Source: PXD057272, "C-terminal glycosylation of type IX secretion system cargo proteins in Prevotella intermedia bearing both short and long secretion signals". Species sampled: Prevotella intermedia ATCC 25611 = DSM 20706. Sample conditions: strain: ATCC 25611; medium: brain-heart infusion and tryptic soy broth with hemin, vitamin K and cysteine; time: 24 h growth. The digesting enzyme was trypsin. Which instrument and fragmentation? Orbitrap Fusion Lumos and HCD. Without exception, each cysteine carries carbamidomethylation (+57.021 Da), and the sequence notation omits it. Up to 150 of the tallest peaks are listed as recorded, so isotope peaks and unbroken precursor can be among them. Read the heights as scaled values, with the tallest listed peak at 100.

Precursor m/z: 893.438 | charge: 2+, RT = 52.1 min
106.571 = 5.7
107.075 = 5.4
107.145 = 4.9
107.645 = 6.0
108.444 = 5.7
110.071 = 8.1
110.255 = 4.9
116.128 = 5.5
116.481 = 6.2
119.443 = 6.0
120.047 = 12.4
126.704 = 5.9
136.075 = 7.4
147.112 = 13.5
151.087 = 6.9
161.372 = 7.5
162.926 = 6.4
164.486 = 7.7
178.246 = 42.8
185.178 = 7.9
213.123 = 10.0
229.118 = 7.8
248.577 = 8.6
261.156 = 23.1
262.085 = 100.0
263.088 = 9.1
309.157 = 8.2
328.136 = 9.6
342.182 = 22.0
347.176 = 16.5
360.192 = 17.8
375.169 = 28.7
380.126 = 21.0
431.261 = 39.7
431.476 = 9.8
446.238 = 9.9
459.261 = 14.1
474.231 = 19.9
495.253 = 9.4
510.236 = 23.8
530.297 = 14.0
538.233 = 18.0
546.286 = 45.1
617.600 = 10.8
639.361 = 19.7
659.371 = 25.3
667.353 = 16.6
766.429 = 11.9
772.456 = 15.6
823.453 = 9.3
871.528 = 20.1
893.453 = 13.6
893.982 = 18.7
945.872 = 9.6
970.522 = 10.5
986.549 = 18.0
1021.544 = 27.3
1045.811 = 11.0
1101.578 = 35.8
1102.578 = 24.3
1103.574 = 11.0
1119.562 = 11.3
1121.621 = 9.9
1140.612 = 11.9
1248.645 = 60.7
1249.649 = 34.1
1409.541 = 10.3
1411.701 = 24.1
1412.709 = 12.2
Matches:
1. GGM[Oxidation]LYFDDVLIN[Deamidated]GLNK (secure)
Elemental formula: C80H124N18O26S
Cleavages seen: 12 of 15
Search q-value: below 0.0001
Measured neutral mass: 1784.861 Da
Annotated peaks:
136.08  Y immonium
147.11  y1
229.12  internal IN[Deamidated]
261.16  y2
262.09  b3
263.09  b3 13C
347.18  a4
375.17  b4
431.26  y4
474.23  b5-CH4SO
510.24  a5
538.23  b5
546.29  y5
659.37  y6
772.46  y7
871.53  y8
986.55  y9
1101.58  y10
1102.58  y10 13C
1103.57  y10 13C2
1248.65  y11
1249.65  y11 13C
1411.70  y12
1412.71  y12 13C